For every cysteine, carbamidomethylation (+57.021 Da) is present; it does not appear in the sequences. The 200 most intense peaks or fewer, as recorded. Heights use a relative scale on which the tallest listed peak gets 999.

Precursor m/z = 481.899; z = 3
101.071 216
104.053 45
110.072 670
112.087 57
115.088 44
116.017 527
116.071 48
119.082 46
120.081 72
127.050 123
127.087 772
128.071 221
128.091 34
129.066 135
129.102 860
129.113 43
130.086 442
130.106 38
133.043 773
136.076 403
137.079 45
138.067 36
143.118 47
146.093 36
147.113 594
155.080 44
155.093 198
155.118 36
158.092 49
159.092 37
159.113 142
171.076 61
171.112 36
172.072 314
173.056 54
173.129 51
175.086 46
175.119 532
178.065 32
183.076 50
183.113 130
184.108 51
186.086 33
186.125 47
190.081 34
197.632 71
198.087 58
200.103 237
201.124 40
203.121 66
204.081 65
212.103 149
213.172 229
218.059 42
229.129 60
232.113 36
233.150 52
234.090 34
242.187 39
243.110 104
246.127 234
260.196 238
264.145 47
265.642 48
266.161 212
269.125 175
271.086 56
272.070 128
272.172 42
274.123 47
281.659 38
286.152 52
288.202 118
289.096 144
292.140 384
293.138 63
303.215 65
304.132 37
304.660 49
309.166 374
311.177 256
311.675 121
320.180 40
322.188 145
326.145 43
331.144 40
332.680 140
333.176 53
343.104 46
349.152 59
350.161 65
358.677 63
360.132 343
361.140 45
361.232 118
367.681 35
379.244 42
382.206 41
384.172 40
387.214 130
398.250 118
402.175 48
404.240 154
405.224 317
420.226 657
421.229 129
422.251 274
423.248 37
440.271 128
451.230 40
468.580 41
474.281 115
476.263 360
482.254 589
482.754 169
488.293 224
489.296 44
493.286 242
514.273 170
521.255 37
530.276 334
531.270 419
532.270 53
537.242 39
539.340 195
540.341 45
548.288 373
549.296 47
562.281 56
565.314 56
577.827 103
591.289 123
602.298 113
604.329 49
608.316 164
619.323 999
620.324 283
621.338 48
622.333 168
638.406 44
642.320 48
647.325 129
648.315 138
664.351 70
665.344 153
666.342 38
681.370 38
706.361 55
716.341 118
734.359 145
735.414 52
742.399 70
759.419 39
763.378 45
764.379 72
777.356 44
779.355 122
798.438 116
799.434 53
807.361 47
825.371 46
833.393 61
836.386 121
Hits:
1) HK(carb)LADGCAQCLK (90%)
PTMs: carbamylation on K2
Elemental formula: C58H98N20O19S2
Calculated mass: 1442.6759 Da
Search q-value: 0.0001
Measured neutral mass: 1442.675 Da
Matched peaks: 147.11 y1, 260.20 y2, 420.23 y3, 548.29 y4, 619.32 y5, 779.36 y6, 836.39 y7, 309.17 b2, 422.25 b3, 493.29 b4, 608.32 b5, 304.66 b5²⁺, 665.34 b6, 333.18 b6²⁺, 825.37 b7, 129.10 y1-H2O, 130.09 y1-NH3, 242.19 y2-H2O, 530.28 y4-H2O, 531.27 y4-NH3, 602.30 y5-NH3, 292.14 b2-NH3, 404.24 b3-H2O, 405.22 b3-NH3, 476.26 b4-NH3, 591.29 b5-NH3, 647.33 b6-H2O, 648.32 b6-NH3, 807.36 b7-H2O, 289.10 internal-GCA, 360.13 internal-CAQ, 101.07 imm Q, 110.07 imm H, 133.04 imm C(cam), 130.11 y1-H2O iso1, 421.23 y3 iso1, 532.27 y4-NH3 iso1, 549.30 y4 iso1, 620.32 y5 iso1, 666.34 b6 iso1

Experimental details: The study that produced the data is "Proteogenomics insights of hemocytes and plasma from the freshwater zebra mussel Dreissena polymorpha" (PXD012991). organism=Dreissena polymorpha. The protein sample was treated with trypsin for digestion. Instrument used: Q Exactive.